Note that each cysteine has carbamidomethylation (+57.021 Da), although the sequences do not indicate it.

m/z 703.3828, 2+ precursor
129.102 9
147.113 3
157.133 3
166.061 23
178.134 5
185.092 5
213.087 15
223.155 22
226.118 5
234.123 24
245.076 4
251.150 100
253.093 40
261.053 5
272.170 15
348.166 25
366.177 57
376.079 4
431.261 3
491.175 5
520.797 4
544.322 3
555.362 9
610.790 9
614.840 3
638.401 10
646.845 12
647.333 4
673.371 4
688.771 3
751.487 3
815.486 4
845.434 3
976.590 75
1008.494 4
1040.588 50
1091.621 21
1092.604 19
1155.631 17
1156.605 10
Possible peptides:
- LHDPQLM(ox)GIIPR	99%
Modifications: oxidation on M7
Precursor mass error: -2.6 ppm
Share of listed intensity explained: 77%
Bonds covered: 6 of 11
Measured neutral mass: 1404.751 Da
Peak annotations: 272.170 (y2), 555.362 (y5), 815.486 (y7), 1040.588 (y9), 520.797 (y9²⁺), 1155.631 (y10), 646.845 (y11²⁺), 251.150 (b2), 366.177 (b3), 638.401 (y6-CH4SO), 976.590 (y9-CH4SO), 1091.621 (y10-CH4SO), 614.840 (y11-CH4SO²⁺), 348.166 (b3-H2O), 223.155 (a2), 185.092 (internal-DP-CO), 213.087 (internal-DP), 226.118 (internal-PQ), 253.093 (internal-HD)

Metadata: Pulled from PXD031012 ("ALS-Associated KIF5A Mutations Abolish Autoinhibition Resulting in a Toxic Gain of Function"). The sample originates from Homo sapiens. The study asks how ALS-linked KIF5A mutations causing exon 27 skipping alter the motor protein's function and interactions. V5-tagged wild-type KIF5A or the ALS mutant lacking exon 27 was expressed in a neuroblastoma cell line, immunoprecipitated, and its interacting proteins were identified by LC-MS/MS. Experimental condition: strain: SK-N-AS; material: cell lysate; genotype: V5-KIF5A wild type; treatment: anti-V5 immunoprecipitation; time: 24 h after transfection; extract: V5 immunoprecipitate eluate; method: nanoLC C18, positive mode, DDA, Q Exactive. Digestion protease: trypsin.